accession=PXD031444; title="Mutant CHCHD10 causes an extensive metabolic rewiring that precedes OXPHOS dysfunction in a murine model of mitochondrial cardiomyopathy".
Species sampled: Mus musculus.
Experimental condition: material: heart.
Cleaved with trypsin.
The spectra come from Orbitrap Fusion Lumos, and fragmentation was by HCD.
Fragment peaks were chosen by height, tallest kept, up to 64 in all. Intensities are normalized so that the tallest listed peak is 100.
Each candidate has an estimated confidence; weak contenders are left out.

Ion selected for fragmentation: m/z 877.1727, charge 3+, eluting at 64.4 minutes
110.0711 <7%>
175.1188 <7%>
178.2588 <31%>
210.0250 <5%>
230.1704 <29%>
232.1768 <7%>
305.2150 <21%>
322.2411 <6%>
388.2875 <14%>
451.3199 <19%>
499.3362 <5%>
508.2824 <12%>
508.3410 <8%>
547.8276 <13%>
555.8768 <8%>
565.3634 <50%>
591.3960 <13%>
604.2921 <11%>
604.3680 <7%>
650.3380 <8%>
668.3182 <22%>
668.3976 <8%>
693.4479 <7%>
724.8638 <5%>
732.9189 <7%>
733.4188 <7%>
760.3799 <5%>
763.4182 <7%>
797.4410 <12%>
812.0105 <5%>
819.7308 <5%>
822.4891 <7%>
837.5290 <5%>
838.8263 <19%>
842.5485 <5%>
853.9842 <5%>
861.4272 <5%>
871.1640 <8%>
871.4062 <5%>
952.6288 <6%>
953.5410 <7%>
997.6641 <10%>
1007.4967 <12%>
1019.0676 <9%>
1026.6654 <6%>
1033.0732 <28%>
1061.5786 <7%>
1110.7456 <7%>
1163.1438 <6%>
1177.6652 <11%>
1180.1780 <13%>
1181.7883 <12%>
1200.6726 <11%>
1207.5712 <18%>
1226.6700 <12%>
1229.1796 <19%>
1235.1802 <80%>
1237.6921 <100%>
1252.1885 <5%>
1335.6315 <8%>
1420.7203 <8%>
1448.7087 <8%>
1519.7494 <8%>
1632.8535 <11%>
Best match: DLQHRLDEAEQLALK(+304.21)GGK(+304.21) [uncertain] / DLQHRLDEAEQIALK(+304.21)GGK(+304.21) [uncertain]
I/L variants: identical fragment masses.
Measured neutral mass: 2628.496 Da
Assignments (first sequence):
Imm-H: 110.07
tag ion: 305.22
y1: 451.32
y4++: 499.34
y2: 508.34
y5++: 555.88
y3: 565.36
y6++: 591.40
b10++: 604.29
b5: 650.34
b11++: 668.32
b12++: 724.86
b13++: 760.38
b6: 763.42
y10++: 812.01
y17+++: 838.83
b7-NH3: 861.43
prec-H2O+++: 871.16
y4: 997.66
b8: 1007.50
b15++: 1033.07
b16++: 1061.58
y5: 1110.75
y6: 1181.79
b10: 1207.57
b11: 1335.63
a12: 1420.72
b12: 1448.71
b13: 1519.75